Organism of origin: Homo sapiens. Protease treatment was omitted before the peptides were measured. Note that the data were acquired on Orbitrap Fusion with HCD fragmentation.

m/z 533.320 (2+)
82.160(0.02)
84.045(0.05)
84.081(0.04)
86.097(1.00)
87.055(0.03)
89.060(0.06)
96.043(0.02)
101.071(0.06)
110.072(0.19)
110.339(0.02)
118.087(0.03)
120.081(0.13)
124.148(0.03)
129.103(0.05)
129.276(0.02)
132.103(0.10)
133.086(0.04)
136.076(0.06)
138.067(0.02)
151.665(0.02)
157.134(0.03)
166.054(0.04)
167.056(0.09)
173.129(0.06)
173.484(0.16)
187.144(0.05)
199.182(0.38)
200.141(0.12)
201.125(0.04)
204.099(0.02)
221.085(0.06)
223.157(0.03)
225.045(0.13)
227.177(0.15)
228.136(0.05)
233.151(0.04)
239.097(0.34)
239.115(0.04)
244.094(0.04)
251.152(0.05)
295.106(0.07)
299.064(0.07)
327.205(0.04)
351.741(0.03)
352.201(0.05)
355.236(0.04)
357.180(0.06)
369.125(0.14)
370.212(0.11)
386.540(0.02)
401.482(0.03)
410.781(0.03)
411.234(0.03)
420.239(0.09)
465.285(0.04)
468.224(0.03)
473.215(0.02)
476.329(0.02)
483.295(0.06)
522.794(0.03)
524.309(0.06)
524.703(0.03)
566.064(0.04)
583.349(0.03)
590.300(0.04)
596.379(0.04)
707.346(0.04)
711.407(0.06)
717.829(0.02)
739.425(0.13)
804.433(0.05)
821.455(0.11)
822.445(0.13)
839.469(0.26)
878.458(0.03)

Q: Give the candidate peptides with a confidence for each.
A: LIQDILHTL, almost certain

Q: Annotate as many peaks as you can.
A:
imm. Q-NH3: 84.045
imm. L/I: 86.097
imm. Q: 101.071
imm. H: 110.072
y1: 132.103
a2: 199.182
internal LH-CO: 223.157
b2: 227.177
y2: 233.151
internal HT: 239.115
internal QD: 244.094
internal LH: 251.152
y3-H2O: 352.201
b3: 355.236
internal IQD: 357.180
y3: 370.212
y7-H2O²⁺: 411.234
y7²⁺: 420.239
y4-H2O: 465.285
y4: 483.295
b5: 583.349
y5: 596.379
y6: 711.407
y7-H2O: 821.455
y7-NH3: 822.445
y7: 839.469

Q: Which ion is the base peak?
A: The identity of the m/z 86.097 peak is imm. L/I: the immonium ion of leucine or isoleucine.

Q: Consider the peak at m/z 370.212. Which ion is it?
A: What appears at m/z 370.212 is y3, namely the last 3 residues (HTL), charge 1+.

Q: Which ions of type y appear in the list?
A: y1, y2, y3, y4, y5, y6 and y7.

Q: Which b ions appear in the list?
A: b2, b3 and b5.